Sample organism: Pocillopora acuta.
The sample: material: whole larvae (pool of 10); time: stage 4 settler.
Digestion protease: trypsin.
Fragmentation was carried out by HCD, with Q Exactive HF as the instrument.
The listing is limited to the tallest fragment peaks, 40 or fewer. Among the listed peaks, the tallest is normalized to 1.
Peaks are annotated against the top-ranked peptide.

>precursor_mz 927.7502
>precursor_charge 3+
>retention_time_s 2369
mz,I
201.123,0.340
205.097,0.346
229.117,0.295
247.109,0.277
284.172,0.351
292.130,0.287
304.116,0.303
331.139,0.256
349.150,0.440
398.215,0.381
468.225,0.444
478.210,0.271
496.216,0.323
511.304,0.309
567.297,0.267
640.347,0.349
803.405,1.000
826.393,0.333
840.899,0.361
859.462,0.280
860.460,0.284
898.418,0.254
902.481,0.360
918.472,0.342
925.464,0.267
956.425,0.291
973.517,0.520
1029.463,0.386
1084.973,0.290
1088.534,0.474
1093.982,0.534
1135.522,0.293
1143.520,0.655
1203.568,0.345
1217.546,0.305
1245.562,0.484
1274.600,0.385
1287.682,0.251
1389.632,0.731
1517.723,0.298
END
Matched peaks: 201.12: internal VE-CO; 205.10: internal GF; 229.12: internal VE; 284.17: y2+; 292.13: b3+; 331.14: b4-H2O+; 349.15: b4+; 398.22: y3+; 468.23: a5+; 478.21: b5-H2O+; 496.22: b5+; 511.30: y4+; 640.35: y5+; 803.41: y6+; 840.90: y14++; 898.42: y15++; 902.48: y7+; 973.52: y8+; 1029.46: y17++; 1084.97: y18-H2O++; 1088.53: y9+; 1093.98: y18++; 1143.52: y19++; 1203.57: y10+; 1245.56: y21++; 1274.60: y11+; 1389.63: y12+; 1517.72: y13+
Putative peptide: SGFGFVEFDDYKDADDAVYELNHK
Conf.: 99%
Molecular formula: C126H173N29O43
Theoretical neutral mass: 2780.2242 Da
Precursor mass error: +1.6 ppm
Share of listed intensity explained: 77%
Protein: RRM domain-containing protein (PMEA_00016888, A0AAU9VS21)
Location: 59-82
Observed mass: 2780.229 Da
Order not fixed by the main ion series: S1-F3, F8-D9, H23-K24